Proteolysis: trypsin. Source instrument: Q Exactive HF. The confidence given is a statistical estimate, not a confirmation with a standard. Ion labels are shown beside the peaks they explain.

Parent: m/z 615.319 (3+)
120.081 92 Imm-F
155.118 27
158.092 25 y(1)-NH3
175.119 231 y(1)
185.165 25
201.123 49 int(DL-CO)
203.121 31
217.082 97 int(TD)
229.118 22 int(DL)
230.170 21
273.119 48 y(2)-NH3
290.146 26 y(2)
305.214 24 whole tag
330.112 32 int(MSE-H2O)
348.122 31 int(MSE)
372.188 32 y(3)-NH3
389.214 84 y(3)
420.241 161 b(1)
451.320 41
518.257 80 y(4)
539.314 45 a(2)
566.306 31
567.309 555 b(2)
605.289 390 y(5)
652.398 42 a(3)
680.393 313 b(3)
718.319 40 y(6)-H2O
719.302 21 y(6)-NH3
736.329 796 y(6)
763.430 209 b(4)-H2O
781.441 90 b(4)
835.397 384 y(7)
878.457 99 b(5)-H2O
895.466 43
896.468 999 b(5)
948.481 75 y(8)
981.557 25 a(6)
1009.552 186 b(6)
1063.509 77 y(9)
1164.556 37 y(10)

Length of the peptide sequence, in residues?
13 residues.

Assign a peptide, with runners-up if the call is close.
1) [+304.2071]-DFLTDLVMSEVDR (99%)

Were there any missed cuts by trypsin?
No missed cleavages.

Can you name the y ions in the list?
y1, y2, y3, y4, y5, y6, y7, y8, y9 and y10.